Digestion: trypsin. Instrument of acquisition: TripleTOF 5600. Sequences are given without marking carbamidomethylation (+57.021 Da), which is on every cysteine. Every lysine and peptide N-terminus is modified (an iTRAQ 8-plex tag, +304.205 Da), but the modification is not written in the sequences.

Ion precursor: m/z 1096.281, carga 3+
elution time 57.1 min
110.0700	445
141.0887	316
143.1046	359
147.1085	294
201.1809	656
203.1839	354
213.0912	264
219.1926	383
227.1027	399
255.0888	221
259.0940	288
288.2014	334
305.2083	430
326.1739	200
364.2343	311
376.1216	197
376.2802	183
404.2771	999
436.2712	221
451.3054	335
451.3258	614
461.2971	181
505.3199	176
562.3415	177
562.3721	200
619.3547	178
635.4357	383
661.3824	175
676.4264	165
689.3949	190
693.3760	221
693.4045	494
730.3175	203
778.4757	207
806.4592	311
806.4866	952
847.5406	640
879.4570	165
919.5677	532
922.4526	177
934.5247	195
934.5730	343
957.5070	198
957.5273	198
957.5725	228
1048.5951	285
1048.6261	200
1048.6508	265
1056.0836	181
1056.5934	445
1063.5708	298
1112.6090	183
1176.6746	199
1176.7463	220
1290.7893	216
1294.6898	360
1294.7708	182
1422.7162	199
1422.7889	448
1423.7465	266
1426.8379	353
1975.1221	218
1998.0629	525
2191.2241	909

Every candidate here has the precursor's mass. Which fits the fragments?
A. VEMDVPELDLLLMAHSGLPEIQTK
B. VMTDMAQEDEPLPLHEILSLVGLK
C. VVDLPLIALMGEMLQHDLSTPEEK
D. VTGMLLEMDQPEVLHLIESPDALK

Option D, VTGMLLEMDQPEVLHLIESPDALK.

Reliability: 99%
Fragment assignments: 404.28 b(1)+; 806.49 b(5)+; 847.54 y(5)+; 451.33 y(1)+; 919.57 b(6)+; 1998.06 b(15)+; 693.40 b(4)+; 1056.59 b(16)++ M+1; 110.07 imm(H); 635.44 y(3)+; 1294.69 b(9)+; 1426.84 y(10)+; 934.57 y(6)+; 364.23 internal LHL; 1048.60 b(7)+; 1975.12 y(15)-H2O+; 326.17 internal PEV; 1176.67 y(8)+; 1422.72 b(10)+; 376.12 internal EMD; 1112.61 b(17)++; 376.28 a(1)+; 1056.08 b(16)++; 562.34 b(3)+; 505.32 b(2)+